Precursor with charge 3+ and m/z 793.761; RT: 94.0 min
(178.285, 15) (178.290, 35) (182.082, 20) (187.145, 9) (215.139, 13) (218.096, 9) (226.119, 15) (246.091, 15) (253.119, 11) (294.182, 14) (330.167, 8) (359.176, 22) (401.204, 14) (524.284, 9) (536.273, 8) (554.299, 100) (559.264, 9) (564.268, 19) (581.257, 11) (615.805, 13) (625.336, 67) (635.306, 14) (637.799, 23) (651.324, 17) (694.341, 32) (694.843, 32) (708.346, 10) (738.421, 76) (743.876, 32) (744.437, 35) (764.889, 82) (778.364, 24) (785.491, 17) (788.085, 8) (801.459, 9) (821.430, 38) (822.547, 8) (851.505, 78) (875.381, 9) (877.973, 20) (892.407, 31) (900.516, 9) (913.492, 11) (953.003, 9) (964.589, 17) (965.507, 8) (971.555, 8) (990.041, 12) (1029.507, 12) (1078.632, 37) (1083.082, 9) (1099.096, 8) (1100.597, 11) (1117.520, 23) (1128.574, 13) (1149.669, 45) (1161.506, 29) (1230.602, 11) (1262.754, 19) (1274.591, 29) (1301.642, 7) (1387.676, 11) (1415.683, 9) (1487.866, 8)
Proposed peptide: ITDAYAE[+14.0157]NPQIANLLLAPYFK
Certainty: strong, 90%
Mods: methylation on E7 | Chemical formula: C112H171N25O32 | Matched intensity: 54% | Backbone bonds with an ion: 16 of 20 | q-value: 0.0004 | Taxon: Escherichia coli | Measured neutral mass: 2378.261 Da
Ion assignments:
(178.285, 15)(unknown) (178.290, 35)(unknown) (182.082, 20)(unknown) (187.145, 9)(a_2) (215.139, 13)(b_2) (218.096, 9)(unknown) (226.119, 15)(int PQ) (246.091, 15)(unknown) (253.119, 11)(unknown) (294.182, 14)(y_2) (330.167, 8)(b_3) (359.176, 22)(unknown) (401.204, 14)(b_4) (524.284, 9)(int PQIAN) (536.273, 8)(a_5) (554.299, 100)(y_4) (559.264, 9)(unknown) (564.268, 19)(b_5) (581.257, 11)(unknown) (615.805, 13)(unknown) (625.336, 67)(y_5) (635.306, 14)(b_6) (637.799, 23)(unknown) (651.324, 17)(unknown) (694.341, 32)(unknown) (694.843, 32)(unknown) (708.346, 10)(unknown) (738.421, 76)(y_6) (743.876, 32)(unknown) (744.437, 35)(y_13++) (764.889, 82)(unknown) (778.364, 24)(b_7) (785.491, 17)(unknown) (788.085, 8)(parent-NH3+++) (801.459, 9)(y_14++) (821.430, 38)(unknown) (822.547, 8)(unknown) (851.505, 78)(y_7) (875.381, 9)(b_8-NH3) (877.973, 20)(unknown) (892.407, 31)(b_8) (900.516, 9)(unknown) (913.492, 11)(unknown) (953.003, 9)(unknown) (964.589, 17)(y_8) (965.507, 8)(unknown) (971.555, 8)(unknown) (990.041, 12)(y_17++) (1029.507, 12)(unknown) (1078.632, 37)(y_9) (1083.082, 9)(unknown) (1099.096, 8)(unknown) (1100.597, 11)(unknown) (1117.520, 23)(b_10) (1128.574, 13)(unknown) (1149.669, 45)(y_10) (1161.506, 29)(unknown) (1230.602, 11)(b_11) (1262.754, 19)(y_11) (1274.591, 29)(unknown) (1301.642, 7)(b_12) (1387.676, 11)(unknown) (1415.683, 9)(b_13) (1487.866, 8)(y_13)

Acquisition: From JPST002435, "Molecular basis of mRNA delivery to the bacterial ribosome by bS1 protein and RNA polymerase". The sample originates from Escherichia coli. Recorded for this sample: fraction: peptide SEC fraction 7. The proteins underwent trypsin digestion. For these measurements the instrument was Orbitrap Fusion Lumos and fragmentation was done by HCD.